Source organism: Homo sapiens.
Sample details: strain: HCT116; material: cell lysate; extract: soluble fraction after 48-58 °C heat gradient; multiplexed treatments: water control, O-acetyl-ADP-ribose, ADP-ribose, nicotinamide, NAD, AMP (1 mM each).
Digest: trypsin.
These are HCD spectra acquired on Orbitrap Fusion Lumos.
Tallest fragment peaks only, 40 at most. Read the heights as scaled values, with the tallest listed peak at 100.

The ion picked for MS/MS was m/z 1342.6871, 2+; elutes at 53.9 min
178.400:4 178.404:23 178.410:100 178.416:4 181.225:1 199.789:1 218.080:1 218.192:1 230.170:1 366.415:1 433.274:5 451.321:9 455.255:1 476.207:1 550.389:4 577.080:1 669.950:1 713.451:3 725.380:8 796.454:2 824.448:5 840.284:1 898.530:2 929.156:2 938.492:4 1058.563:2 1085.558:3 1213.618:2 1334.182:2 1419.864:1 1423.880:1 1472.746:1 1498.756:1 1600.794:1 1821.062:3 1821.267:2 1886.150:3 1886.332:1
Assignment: (tmtpro)-QYEVNFQNGIEC(cam)GGAYVK(tmtpro)
Certainty: almost certain
Modifications: a TMTpro tag on the N-terminus, carbamidomethylation on C12 and a TMTpro tag on K18 | Calculated mass: 2683.3561 Da | Precursor mass error: +1.3 ppm | Share of listed intensity explained: 23% | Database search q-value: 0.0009 | Protein's organism: Homo sapiens
Annotated peaks: {"451.321": "y1", "725.380": "b3", "433.274": "b1", "824.448": "b4", "550.389": "y2", "938.492": "b5", "713.451": "y3", "1085.558": "b6", "1213.618": "b7", "796.454": "a4", "1334.182": "precursor-NH3²⁺", "898.530": "y6", "1058.563": "y7"}